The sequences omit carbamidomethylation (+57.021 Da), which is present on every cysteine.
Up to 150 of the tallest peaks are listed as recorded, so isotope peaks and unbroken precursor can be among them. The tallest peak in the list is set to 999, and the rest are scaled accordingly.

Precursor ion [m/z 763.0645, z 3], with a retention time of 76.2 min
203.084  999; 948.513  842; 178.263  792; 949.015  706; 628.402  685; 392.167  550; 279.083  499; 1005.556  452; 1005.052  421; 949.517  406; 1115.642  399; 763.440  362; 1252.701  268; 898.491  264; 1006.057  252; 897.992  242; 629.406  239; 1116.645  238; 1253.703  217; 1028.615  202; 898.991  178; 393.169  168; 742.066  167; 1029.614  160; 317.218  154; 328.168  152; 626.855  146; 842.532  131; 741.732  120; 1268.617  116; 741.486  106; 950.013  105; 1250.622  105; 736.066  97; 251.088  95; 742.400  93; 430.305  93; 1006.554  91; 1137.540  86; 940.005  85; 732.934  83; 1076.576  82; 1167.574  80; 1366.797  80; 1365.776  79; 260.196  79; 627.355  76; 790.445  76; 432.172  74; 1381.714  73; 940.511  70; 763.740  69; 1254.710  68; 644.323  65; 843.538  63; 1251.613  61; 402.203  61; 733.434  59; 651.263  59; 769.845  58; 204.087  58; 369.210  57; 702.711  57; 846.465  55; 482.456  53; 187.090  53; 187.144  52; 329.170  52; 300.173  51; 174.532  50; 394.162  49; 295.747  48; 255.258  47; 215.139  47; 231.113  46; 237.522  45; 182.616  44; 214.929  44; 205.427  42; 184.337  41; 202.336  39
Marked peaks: y17^2+ = 948.513, y17^2+ 13C = 949.015, y6 = 628.402, b3 = 392.167, b2 = 279.083, y18^2+ 13C = 1005.556, y18^2+ = 1005.052, y17^2+ 13C2 = 949.517, y10 = 1115.642, y11 = 1252.701, y16^2+ 13C = 898.491, y18^2+ 13C2 = 1006.057, y16^2+ = 897.992, y6 13C = 629.406, y10 13C = 1116.645, y11 13C = 1253.703, y9 = 1028.615, y16^2+ 13C2 = 898.991, b3 13C = 393.169, prec-CH4SO^3+ 13C = 742.066, y9 13C = 1029.614, y3 = 317.218, b3-CH4SO = 328.168, y11^2+ = 626.855, y8 = 842.532, prec-CH4SO^3+ = 741.732, y7 = 741.486, y17^2+ 13C3 = 950.013, a2 = 251.088, prec-CH4SO^3+ 13C2 = 742.400, y4 = 430.305, y18^2+ 13C3 = 1006.554, y17-NH3^2+ = 940.005, y13^2+ = 732.934, y12 = 1365.776, y2 = 260.196, y11^2+ 13C = 627.355, y14^2+ = 790.445, int(TSQD) = 432.172, y17-NH3^2+ 13C = 940.511, y11 13C2 = 1254.710, y8 13C = 843.538, y13^2+ 13C = 733.434, int(PTLG) = 369.210, int(IT-CO) = 187.144, b3-CH4SO 13C = 329.170, int(IT) = 215.139
Proposed sequence: M[Oxidation]MITSQDVLHSWTIPTLGLK
Confidence: 55%
Close rivals: MM[Oxidation]ITSQDVLHSWTIPTLGLK (45%)
Too few site-determining ions to place the modification firmly.

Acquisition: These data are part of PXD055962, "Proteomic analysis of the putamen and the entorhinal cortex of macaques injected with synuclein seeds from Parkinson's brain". Sample conditions: organism: Papio (baboon). The sample was digested using trypsin. How were the spectra acquired? On Orbitrap Fusion Lumos, using HCD.